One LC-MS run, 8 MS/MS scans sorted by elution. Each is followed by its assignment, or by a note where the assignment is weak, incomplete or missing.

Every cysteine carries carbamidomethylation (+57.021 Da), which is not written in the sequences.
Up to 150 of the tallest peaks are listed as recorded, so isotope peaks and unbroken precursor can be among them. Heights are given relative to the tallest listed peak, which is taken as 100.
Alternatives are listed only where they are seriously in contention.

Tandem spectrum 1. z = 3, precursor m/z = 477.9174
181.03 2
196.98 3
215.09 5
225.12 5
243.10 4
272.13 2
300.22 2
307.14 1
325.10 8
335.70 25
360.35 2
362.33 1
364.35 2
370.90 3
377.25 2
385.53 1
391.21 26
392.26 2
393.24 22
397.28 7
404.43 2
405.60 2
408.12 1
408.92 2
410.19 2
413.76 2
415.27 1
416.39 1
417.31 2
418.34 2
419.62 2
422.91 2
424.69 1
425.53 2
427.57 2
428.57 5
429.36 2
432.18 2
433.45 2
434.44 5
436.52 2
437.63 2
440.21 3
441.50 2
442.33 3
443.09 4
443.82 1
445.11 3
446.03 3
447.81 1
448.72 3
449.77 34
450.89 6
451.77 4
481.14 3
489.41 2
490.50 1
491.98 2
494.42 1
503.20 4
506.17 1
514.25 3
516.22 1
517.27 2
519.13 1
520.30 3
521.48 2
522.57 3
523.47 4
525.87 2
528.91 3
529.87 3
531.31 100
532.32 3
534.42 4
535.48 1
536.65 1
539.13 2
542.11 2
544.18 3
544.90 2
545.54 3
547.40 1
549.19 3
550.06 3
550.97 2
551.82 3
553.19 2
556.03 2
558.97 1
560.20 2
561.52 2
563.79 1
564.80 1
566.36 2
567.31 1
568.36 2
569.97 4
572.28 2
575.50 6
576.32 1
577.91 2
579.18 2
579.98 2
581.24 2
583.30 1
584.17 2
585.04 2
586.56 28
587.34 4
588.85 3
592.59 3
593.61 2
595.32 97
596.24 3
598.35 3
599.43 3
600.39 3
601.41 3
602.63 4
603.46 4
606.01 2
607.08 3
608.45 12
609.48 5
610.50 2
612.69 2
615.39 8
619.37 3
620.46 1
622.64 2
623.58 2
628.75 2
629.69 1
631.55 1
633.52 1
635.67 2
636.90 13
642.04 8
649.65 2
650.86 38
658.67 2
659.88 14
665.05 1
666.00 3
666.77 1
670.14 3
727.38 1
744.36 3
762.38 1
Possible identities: {"LT[+27.9949]QYIDGQGRPR": "leaning, 80%", "[+27.9949]-LTQYIDGQGRPR": "doubtful, 5%"}
The peaks do not settle the modification site.
Annotation (best match): 272.13 is y2 | 335.70 is y6(2+) | 393.24 is y7(2+) | 449.77 is y8(2+) | 531.31 is y9(2+) | 659.88 is y11(2+) | 586.56 is y10-H2O(2+) | 391.21 is y10-H2O(3+) | 650.86 is y11-H2O(2+) | 595.32 is y10(2+) or y5-H2O

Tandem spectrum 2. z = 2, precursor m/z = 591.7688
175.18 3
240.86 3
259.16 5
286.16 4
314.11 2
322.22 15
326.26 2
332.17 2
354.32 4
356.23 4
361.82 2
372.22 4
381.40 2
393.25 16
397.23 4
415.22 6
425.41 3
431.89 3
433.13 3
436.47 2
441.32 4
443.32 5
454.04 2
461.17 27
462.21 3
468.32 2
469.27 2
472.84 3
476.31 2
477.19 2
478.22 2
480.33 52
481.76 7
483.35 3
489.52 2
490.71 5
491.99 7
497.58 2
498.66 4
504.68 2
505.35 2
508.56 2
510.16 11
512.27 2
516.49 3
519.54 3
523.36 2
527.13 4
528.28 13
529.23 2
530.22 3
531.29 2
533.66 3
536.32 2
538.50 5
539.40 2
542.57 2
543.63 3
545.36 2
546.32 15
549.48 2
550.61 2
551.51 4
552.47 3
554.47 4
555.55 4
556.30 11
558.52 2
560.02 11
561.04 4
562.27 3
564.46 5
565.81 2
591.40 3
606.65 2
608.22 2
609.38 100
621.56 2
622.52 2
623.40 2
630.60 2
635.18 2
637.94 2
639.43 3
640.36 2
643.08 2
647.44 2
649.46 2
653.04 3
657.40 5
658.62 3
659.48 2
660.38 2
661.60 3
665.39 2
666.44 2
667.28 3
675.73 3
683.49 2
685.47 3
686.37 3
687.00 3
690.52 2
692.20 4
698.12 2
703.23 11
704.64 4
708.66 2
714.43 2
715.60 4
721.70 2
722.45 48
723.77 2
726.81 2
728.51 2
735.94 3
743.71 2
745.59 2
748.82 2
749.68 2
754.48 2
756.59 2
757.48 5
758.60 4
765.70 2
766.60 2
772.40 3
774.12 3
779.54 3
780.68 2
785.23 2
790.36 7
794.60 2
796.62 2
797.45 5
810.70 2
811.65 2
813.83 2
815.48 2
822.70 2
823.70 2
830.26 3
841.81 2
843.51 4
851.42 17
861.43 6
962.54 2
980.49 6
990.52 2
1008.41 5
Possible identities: {"[+27.9949]-SSEEIESAFR": "doubtful, 35%", "SS[+27.9949]EEIESAFR": "doubtful, 30%", "S[+27.9949]SEEIESAFR": "doubtful, 30%"}
The peaks do not settle the modification site.
Annotation (best match): 322.22 is y2 | 393.25 is y3 | 480.33 is y4 | 609.38 is y5 | 722.45 is y6 | 851.42 is y7 | 461.17 is b4 | 703.23 is b6 | 790.36 is b7 | 861.43 is b8 | 1008.41 is b9 | 314.11 is b3-H2O | 556.30 is b5-H2O | 546.32 is a5

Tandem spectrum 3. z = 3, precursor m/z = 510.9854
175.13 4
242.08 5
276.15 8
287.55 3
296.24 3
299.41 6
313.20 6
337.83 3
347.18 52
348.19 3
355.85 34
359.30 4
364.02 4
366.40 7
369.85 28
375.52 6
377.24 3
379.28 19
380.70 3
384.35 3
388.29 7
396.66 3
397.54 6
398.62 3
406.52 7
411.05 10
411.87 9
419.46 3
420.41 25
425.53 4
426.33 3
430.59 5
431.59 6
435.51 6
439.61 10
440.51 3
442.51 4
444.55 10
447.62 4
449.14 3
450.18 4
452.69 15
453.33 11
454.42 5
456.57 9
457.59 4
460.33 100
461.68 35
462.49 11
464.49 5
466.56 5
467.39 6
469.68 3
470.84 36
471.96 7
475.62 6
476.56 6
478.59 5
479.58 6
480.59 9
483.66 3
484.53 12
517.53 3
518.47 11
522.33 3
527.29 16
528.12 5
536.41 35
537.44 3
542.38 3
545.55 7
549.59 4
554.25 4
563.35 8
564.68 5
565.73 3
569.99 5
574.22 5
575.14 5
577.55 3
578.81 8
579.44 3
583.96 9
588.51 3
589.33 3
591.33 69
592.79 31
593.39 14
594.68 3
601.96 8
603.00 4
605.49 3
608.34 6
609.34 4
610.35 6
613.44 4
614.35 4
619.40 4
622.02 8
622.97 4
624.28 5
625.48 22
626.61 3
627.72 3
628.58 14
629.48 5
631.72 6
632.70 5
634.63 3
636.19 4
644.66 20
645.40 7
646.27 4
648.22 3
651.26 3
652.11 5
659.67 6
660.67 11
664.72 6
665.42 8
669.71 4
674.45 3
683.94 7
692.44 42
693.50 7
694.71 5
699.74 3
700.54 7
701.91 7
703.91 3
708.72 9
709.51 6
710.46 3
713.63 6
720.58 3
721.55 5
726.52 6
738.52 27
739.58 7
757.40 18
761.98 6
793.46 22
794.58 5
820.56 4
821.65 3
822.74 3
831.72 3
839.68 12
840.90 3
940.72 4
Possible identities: {"KLK[+14.0157]GAILTTMLATR": "fairly confident, 85%", "K[+14.0157]LKGAILTTMLATR": "doubtful, 5%"}
The peaks do not settle the modification site.
Bond coverage: 9 of 13
Stretches of unproven order: K1-K3, G4-I6
Annotation (best match): 175.13 is y1 | 347.18 is y3 | 460.33 is y4 | 591.33 is y5 | 692.44 is y6 | 793.46 is y7 | 384.35 is b3 | 625.48 is b6 | 738.52 is b7 | 369.85 is b7(2+) | 839.68 is b8 | 420.41 is b8(2+) | 940.72 is b9 | 470.84 is b9(2+) | 536.41 is b10(2+) | 592.79 is b11(2+) | 628.58 is b12(2+) | 583.96 is b11-H2O(2+) | 626.61 is b6 isotope | 693.50 is y6 isotope | 739.58 is b7 isotope | 794.58 is y7 isotope

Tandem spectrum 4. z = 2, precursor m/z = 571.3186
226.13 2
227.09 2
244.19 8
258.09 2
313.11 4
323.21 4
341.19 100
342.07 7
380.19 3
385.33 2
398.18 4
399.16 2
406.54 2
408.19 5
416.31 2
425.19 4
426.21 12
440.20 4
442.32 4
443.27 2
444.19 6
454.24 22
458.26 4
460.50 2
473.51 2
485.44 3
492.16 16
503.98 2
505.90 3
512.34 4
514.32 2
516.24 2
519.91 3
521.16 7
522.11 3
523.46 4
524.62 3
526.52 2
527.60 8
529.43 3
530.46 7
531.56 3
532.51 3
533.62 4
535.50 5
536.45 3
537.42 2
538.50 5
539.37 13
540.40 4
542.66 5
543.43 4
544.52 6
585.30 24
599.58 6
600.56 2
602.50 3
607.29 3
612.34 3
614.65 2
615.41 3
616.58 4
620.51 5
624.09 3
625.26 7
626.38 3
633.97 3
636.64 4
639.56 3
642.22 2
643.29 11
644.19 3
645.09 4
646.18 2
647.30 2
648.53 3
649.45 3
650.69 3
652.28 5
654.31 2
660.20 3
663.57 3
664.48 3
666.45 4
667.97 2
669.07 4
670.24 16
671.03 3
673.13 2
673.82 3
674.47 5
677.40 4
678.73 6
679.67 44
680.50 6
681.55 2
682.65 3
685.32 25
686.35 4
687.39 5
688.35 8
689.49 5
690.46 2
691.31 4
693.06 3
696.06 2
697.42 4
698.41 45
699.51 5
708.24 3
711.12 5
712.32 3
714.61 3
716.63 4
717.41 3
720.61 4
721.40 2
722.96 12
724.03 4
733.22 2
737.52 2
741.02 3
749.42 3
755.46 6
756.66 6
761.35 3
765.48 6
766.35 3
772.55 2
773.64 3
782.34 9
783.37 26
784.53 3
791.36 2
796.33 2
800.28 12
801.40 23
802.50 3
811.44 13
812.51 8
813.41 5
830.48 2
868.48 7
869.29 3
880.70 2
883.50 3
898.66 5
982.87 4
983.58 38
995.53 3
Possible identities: {"SAN[+0.9840]GLLMLPPK": "confident, 98%"}
Bond coverage: 9 of 10
Stretches of unproven order: S1-A2
Annotation: 244.19 is y2 | 341.19 is y3 | 454.24 is y4 | 585.30 is y5 | 698.41 is y6 | 811.44 is y7 | 868.48 is y8 | 983.58 is y9 | 492.16 is y9(2+) | 444.19 is b5 | 688.35 is b7 | 801.40 is b8 | 995.53 is b10 | 313.11 is b4-H2O | 426.21 is b5-H2O | 539.37 is b6-H2O | 670.24 is b7-H2O | 783.37 is b8-H2O | 540.40 is b6-H2O isotope | 699.51 is y6 isotope | 784.53 is b8-H2O isotope | 802.50 is b8 isotope | 812.51 is y7 isotope | 869.29 is y8 isotope

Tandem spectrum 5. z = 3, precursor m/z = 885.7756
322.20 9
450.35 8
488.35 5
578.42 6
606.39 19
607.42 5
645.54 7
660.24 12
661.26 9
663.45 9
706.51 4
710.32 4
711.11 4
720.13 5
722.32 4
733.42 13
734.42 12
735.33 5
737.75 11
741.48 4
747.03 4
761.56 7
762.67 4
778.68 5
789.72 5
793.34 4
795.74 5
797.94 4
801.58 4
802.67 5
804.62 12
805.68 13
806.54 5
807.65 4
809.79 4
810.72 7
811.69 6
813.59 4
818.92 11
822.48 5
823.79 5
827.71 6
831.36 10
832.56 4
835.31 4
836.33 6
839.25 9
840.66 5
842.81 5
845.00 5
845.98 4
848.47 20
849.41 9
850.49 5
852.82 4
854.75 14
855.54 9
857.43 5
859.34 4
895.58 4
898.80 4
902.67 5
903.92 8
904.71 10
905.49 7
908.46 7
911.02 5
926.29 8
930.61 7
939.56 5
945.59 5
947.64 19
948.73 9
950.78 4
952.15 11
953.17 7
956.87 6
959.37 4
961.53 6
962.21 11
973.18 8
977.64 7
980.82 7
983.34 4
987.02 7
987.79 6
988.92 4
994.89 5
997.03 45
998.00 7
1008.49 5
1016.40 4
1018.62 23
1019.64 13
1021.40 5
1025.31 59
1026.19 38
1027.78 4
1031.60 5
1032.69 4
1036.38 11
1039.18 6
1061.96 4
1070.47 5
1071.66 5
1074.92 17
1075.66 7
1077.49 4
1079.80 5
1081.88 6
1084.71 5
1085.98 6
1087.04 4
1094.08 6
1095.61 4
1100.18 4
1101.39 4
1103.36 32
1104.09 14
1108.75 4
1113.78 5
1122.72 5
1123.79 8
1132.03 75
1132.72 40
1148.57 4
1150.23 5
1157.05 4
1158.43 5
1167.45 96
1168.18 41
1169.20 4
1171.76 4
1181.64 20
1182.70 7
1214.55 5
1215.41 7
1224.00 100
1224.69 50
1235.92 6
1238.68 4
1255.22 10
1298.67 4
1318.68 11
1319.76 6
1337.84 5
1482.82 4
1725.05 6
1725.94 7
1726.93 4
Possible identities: {"AHLAGGVGPAVGWYHYAVSTGDEALR isolated at M+1": "confident, 99%"}
Bond coverage: 15 of 25
From protein: BTB/POZ domain-containing protein 17 (Btbd17, Q9DB72)
Species: Mus musculus
Stretches of unproven order: A1-H2, G6-V7, P9-V11, G12-W13, S19-D22, A24-R26
Annotation: 488.35 is y4 | 848.47 is y8 | 1018.62 is y10 | 1181.64 is y11 | 1318.68 is y12 | 741.48 is y13(2+) | 1025.31 is y19(2+) | 1103.36 is y21(2+) | 1132.03 is y22(2+) | 1167.45 is y23(2+) | 1224.00 is y24(2+) | 322.20 is b3 | 450.35 is b5 | 606.39 is b7 | 663.45 is b8 | 930.61 is b11 | 737.75 is b15(2+) | 818.92 is b16(2+) | 854.75 is b17(2+) | 1148.57 is b23(2+) | 831.36 is b10 or y8-NH3 | 947.64 is b19(2+) or y9 | 1074.92 is y20(2+) or b22-H2O(2+) | 607.42 is b7 isotope | 849.41 is y8 isotope | 1019.64 is y10 isotope | 1182.70 is y11 isotope | 1319.76 is y12 isotope

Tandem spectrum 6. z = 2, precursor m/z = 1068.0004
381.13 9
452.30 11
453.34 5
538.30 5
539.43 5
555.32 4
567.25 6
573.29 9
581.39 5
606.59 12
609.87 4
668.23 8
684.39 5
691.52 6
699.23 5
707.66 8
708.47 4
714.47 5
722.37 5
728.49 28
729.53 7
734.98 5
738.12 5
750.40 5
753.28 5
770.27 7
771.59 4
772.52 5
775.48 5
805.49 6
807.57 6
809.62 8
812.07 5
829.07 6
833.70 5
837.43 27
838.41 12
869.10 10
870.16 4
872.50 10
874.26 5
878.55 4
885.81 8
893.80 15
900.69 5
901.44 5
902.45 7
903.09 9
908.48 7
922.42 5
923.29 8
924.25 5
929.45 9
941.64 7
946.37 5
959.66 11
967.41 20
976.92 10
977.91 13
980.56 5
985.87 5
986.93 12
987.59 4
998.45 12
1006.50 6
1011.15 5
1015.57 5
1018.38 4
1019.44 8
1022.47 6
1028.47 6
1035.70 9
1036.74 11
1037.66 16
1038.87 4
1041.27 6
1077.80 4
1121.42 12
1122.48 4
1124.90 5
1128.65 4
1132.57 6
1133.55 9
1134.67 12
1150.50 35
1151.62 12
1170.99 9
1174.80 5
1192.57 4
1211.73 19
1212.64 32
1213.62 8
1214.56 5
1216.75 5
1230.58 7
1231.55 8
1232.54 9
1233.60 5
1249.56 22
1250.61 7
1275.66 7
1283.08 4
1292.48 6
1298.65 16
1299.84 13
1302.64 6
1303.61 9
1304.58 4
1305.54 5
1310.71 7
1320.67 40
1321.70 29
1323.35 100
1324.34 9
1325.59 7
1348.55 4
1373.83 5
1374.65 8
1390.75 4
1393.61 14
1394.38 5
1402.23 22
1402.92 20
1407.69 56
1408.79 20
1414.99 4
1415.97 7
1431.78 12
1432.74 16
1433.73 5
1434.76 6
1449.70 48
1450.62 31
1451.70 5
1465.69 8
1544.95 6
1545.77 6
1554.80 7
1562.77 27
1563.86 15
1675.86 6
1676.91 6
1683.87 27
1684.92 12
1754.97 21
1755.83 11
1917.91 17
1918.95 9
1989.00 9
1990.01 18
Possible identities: {"TTEQLIEAVNNGDFEAYAK + a sodium ion in place of a proton (+21.982 Da) (site open)": "fairly confident, 90%"}
Annotation: 381.13 is y3 | 452.30 is y4 | 581.39 is y5 | 728.49 is y6 | 922.42 is y8 | 1150.50 is y10 | 1249.56 is y11 | 1320.67 is y12 | 1449.70 is y13 | 1562.77 is y14 | 1675.86 is y15 | 902.45 is y16(2+) | 573.29 is b5 | 1407.69 is b13 | 1554.80 is b14 | 1683.87 is b15 | 1754.97 is b16 | 1917.91 is b17 | 1989.00 is b18 | 1019.44 is y9-NH3 | 1132.57 is y10-H2O | 1133.55 is y10-NH3 | 1231.55 is y11-H2O | 1232.54 is y11-NH3 | 1302.64 is y12-H2O | 1303.61 is y12-NH3 | 1432.74 is y13-NH3 | 1545.77 is y14-NH3 | 555.32 is b5-H2O | 1390.75 is b13-NH3 | 729.53 is y6 isotope | 1151.62 is y10 isotope | 1233.60 is y11-NH3 isotope | 1250.61 is y11 isotope | 1304.58 is y12-NH3 isotope | 1321.70 is y12 isotope | 1408.79 is b13 isotope | 1433.73 is y13-NH3 isotope | 1450.62 is y13 isotope | 1563.86 is y14 isotope | 1676.91 is y15 isotope | 1684.92 is b15 isotope | 1755.83 is b16 isotope | 1918.95 is b17 isotope

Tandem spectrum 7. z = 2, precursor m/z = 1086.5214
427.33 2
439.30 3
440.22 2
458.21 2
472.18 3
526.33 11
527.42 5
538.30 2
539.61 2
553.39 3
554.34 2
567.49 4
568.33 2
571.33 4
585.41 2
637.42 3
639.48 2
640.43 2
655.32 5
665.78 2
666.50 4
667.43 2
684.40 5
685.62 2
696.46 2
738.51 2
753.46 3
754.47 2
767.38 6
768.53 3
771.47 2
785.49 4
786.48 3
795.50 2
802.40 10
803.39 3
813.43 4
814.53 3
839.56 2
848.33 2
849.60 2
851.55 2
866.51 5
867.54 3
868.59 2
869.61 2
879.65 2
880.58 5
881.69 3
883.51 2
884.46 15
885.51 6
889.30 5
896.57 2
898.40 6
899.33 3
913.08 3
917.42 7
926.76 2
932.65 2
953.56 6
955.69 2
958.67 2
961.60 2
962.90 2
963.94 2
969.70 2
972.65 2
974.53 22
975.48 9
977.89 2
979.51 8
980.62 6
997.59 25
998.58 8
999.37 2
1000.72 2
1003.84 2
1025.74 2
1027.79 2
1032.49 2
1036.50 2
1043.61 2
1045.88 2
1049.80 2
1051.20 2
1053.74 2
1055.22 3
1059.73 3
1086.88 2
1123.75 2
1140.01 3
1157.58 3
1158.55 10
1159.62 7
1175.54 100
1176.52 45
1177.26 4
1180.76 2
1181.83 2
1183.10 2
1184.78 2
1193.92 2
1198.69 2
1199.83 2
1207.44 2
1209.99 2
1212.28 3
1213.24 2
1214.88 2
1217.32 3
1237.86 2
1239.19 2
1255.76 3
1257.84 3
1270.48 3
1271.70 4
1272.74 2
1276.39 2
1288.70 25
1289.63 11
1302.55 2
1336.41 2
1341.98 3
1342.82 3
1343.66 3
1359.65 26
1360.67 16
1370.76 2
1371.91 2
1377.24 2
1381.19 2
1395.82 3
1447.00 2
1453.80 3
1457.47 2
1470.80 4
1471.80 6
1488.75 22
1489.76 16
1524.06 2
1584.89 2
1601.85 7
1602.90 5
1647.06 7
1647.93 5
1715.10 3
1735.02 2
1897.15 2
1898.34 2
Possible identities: {"VTEQLIEAISNGDFES[+27.9949]YTK": "leaning, 65%", "VTEQLIEAISNGDFESYT[+27.9949]K": "doubtful, 25%"}
The peaks do not settle the modification site.
Annotation (best match): 526.33 is y4 | 655.32 is y5 | 802.40 is y6 | 917.42 is y7 | 974.53 is y8 | 1175.54 is y10 | 1288.70 is y11 | 1359.65 is y12 | 1488.75 is y13 | 1601.85 is y14 | 571.33 is b5 | 684.40 is b6 | 813.43 is b7 | 884.46 is b8 | 997.59 is b9 | 1198.69 is b11 | 1255.76 is b12 | 1370.76 is b13 | 637.42 is y5-H2O | 1157.58 is y10-H2O | 1158.55 is y10-NH3 | 1271.70 is y11-NH3 | 553.39 is b5-H2O | 666.50 is b6-H2O | 795.50 is b7-H2O | 866.51 is b8-H2O | 979.51 is b9-H2O | 1180.76 is b11-H2O | 527.42 is y4 isotope | 803.39 is y6 isotope | 814.53 is b7 isotope | 885.51 is b8 isotope | 975.48 is y8 isotope | 998.58 is b9 isotope | 1159.62 is y10-NH3 isotope | 1176.52 is y10 isotope | 1181.83 is b11-H2O isotope | 1199.83 is b11 isotope | 1272.74 is y11-NH3 isotope | 1289.63 is y11 isotope | 1360.67 is y12 isotope | 1371.91 is b13 isotope | 1489.76 is y13 isotope | 1602.90 is y14 isotope

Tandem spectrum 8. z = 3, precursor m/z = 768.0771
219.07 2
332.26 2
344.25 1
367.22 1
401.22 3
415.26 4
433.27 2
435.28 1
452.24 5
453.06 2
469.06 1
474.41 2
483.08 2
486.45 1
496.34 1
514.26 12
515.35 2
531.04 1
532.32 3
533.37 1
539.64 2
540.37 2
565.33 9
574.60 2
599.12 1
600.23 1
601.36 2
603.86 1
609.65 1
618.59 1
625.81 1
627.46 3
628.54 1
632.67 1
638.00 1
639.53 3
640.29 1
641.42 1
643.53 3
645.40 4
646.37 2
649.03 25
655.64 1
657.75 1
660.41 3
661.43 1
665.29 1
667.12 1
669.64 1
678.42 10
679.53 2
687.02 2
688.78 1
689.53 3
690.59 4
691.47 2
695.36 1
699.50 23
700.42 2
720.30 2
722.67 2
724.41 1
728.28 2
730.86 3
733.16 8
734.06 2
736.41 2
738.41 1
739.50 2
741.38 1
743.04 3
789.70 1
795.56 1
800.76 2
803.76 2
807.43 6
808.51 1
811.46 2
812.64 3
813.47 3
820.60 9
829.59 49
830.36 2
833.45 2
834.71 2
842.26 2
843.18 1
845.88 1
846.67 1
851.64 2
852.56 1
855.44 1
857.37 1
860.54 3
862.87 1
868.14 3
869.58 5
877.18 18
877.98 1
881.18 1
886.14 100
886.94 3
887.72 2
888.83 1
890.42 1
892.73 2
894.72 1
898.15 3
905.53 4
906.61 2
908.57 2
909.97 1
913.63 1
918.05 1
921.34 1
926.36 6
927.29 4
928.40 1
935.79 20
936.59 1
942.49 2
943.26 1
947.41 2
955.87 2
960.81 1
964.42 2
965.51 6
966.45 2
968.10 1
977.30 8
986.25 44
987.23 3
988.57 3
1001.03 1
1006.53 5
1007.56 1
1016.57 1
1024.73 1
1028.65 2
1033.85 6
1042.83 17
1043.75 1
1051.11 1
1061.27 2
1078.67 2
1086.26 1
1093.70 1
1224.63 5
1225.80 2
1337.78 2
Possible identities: no peptide assigned

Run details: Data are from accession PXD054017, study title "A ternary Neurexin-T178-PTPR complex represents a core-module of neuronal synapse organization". The study's record names Mus musculus and Rattus norvegicus. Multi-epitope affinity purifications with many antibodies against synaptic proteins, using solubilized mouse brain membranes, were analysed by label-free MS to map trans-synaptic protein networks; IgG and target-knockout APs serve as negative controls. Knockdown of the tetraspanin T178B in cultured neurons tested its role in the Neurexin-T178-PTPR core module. Digestion was done with trypsin. Fragment ions were generated by CID. Fragment tolerance: 0.5 m/z.